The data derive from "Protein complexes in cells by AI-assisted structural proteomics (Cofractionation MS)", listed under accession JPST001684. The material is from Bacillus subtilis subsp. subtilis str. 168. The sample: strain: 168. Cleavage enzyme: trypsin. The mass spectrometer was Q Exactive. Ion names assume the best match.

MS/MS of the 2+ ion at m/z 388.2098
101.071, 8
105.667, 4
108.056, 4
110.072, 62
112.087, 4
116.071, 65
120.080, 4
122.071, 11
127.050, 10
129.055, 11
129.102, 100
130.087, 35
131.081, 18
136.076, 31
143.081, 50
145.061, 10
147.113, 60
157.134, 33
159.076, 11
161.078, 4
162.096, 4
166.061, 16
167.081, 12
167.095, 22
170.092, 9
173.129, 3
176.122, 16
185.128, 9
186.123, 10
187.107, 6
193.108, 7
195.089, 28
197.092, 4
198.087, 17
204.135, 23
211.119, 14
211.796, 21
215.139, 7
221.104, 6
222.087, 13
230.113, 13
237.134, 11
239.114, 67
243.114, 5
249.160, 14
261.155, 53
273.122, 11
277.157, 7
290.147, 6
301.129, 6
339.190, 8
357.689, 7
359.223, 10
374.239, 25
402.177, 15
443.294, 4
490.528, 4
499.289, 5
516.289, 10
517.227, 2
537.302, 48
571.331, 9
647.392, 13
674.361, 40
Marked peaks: {"110.072": "imm(H)", "129.102": "y(1)-H2O", "130.087": "y(1)-NH3", "136.076": "imm(Y)", "147.113": "y(1)", "186.123": "y(2)-H2O", "187.107": "y(2)-NH3", "204.135": "y(2)", "211.119": "a(2)", "221.104": "b(2)-H2O", "239.114": "b(2)", "249.160": "internal-YL-CO", "261.155": "y(3)", "277.157": "internal-YL", "301.129": "internal-HY", "374.239": "y(4)", "402.177": "b(3)", "537.302": "y(5)", "674.361": "y(6)"}
Candidates:
#1 THYLGGK | 0.99
Modifications: none; Monoisotopic mass: 774.4024 Da; Precursor error: +3.4 ppm; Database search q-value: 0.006; Order not shown by the fragments: none